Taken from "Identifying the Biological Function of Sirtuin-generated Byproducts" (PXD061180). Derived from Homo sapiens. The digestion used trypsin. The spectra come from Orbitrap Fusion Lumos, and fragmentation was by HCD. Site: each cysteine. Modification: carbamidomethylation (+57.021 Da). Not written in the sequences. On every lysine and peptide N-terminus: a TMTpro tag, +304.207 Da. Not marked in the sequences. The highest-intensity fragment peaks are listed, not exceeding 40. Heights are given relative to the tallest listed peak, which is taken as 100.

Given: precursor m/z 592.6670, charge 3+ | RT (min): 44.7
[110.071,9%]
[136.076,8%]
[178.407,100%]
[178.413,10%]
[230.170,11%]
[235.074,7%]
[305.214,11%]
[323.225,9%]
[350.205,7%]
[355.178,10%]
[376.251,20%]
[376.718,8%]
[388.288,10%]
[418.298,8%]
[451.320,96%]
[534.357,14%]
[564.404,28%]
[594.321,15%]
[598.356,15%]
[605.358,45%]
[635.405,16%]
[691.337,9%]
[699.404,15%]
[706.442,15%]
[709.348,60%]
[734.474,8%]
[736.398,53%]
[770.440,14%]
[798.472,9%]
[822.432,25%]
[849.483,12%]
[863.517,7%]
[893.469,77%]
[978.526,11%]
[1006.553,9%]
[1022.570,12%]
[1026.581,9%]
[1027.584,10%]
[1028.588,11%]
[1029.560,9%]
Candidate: AW(diox)DIAIATM(ox)K (confidence 90%)
Theoretical neutral mass: 1774.9785 Da | Intensity explained: 51% | Backbone bonds with an ion: 9 of 9 | From protein: Peptidyl-prolyl cis-trans isomerase FKBP4 (FKBP4, Q02790) | Location: 89-98 | Neutral mass: 1774.979 Da
Fragment ions:
451.320,y1
598.356,y2
699.404,y3
350.205,y3 2+
770.440,y4
376.251,b1
594.321,b2
709.348,b3
822.432,b4
893.469,b5
1006.553,b6
534.357,y2-CH4SO
635.405,y3-CH4SO
706.442,y4-CH4SO
376.718,y4-H2O 2+
691.337,b3-H2O
305.214,whole tag